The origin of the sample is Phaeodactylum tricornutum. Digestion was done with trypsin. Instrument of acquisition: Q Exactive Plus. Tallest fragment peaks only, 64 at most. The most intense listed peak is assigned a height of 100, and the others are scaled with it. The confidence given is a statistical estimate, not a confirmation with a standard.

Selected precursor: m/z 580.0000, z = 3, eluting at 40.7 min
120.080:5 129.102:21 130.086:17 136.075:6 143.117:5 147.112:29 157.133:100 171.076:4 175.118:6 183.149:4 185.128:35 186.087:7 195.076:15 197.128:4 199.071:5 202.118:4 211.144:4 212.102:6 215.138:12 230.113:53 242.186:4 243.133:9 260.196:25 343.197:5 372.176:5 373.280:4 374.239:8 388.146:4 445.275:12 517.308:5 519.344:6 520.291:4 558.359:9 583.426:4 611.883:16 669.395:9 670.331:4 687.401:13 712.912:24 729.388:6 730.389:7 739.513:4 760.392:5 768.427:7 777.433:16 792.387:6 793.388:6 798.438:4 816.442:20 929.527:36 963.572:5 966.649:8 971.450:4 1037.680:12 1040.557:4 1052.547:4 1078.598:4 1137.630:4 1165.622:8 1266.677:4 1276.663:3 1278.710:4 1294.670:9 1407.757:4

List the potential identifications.
ALESDGQANLRPIIIK 99%

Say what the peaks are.
157.13: a2
185.13: b2
147.11: y1
260.20: y2
712.91: y13++
129.10: y1-H2O
130.09: y1-NH3
611.88: y11++
777.43: y14++
1037.68: y9
215.14: internal LE-CO
669.40: y12++
243.13: internal LE
966.65: y8
768.43: y14-H2O++
186.09: internal GQ
519.34: y9++
739.51: y6
388.15: internal SDGQ
211.14: internal PI
373.28: y3
183.15: internal PI-CO
242.19: y2-H2O

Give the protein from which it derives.
Uncharacterized protein (PHATRDRAFT_33928, B7FU92), residues 113 to 128.

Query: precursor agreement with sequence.
That is an error of -0.2 ppm, since the calculated m/z is 580.0001.

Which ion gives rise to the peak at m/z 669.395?
m/z 669.395 is assigned as y12++, that is, the last 12 residues (DGQANLRPIIIK), charge 2+.